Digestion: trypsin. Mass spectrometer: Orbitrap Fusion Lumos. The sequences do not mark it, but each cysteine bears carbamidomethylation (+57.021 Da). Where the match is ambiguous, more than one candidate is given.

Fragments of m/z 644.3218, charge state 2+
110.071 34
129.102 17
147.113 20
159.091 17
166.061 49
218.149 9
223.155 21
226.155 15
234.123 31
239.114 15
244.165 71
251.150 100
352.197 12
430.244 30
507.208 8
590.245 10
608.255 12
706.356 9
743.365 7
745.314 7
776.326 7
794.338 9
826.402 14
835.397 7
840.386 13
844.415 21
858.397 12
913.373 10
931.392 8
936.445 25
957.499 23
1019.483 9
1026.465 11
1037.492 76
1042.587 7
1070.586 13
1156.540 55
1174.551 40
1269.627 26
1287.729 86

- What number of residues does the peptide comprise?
  Residues: 10.

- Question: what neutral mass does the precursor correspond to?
  In daltons, 1286.629, from (m/z − 1.00728) × 2.

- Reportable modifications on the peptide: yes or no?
  No.

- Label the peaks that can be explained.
  y(1) +K = 147.113 | y(2) +P = 244.165 | y(3) +W = 430.244 | y(5) +FE = 706.356 | y(6) +E = 835.397 | y(7) +T = 936.445 | y(8) +T = 1037.492 | y(9) +H = 1174.551 | b(2) +IH = 251.150 | b(3) +T = 352.197 | b(7) = 858.397 | y(1)-18 = 129.102 | y(2)-18 = 226.155 | y(8)-18 = 1019.483 | y(9)-18 = 1156.540 | b(7)-18 = 840.386 | b(8)-18 = 1026.465 | a(2) = 223.155 | internal HT = 239.114 | internal TEFE = 507.208 | Imm-H = 110.071 | Imm-W = 159.091

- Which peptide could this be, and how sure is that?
  IHTTEFEWPK [near certain, 99%]